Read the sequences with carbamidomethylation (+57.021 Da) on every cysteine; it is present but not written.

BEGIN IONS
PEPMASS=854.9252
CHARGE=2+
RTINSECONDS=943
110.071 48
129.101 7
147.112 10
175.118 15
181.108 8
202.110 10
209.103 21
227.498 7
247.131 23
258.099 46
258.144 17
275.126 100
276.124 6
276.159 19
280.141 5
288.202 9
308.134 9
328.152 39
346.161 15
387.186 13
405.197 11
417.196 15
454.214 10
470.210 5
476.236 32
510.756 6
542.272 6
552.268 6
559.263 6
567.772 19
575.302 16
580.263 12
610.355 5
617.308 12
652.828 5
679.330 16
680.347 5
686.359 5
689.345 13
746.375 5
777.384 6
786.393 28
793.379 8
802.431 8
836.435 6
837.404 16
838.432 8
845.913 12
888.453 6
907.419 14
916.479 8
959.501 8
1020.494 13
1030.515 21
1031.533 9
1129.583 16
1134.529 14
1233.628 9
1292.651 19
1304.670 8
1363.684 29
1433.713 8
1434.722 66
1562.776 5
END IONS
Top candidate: HHAAYVNNLNVAEEK
Match confidence: 0.99
Next best: -
PTMs: none; Molecular formula: C74H113N23O24; Calculated monoisotopic mass: 1707.8329 Da; Precursor mass error: +1.7 ppm; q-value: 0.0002; Protein match: Superoxide dismutase [Mn], mitochondrial (SOD2, P41976); Measured neutral mass: 1707.836 Da; Residues whose order the peaks leave open: none
Interpreted peaks:
m/z 110.071: imm. H
m/z 129.101: y1-18
m/z 147.112: y1
m/z 181.108: internal HA-28
m/z 209.103: internal HA
m/z 247.131: a2
m/z 258.144: y2-18
m/z 275.126: b2
m/z 276.159: y2
m/z 280.141: internal HAA
m/z 328.152: b3-18
m/z 346.161: b3
m/z 387.186: y3-18
m/z 405.197: y3
m/z 417.196: b4
m/z 454.214: b8^2
m/z 476.236: y4
m/z 510.756: b9^2
m/z 552.268: a5
m/z 559.263: b10-17^2
m/z 567.772: b10^2
m/z 575.302: y5
m/z 580.263: b5
m/z 617.308: b11^2
m/z 652.828: b12^2
m/z 679.330: b6
m/z 689.345: y6
m/z 777.384: y14-18^2
m/z 786.393: y14^2
m/z 793.379: b7
m/z 802.431: y7
m/z 845.913: parent-18^2
m/z 907.419: b8
m/z 916.479: y8
m/z 1020.494: b9
m/z 1030.515: y9
m/z 1129.583: y10
m/z 1134.529: b10
m/z 1233.628: b11
m/z 1292.651: y11
m/z 1304.670: b12
m/z 1363.684: y12
m/z 1433.713: b13
m/z 1434.722: y13

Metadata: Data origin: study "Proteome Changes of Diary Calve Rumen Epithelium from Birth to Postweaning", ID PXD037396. Sample source (organism): Bos taurus. Sample details: strain: Holstein; material: rumen epithelium. Digestion protease: trypsin. The measurements used Q Exactive HF as the mass spectrometer and HCD for fragmentation.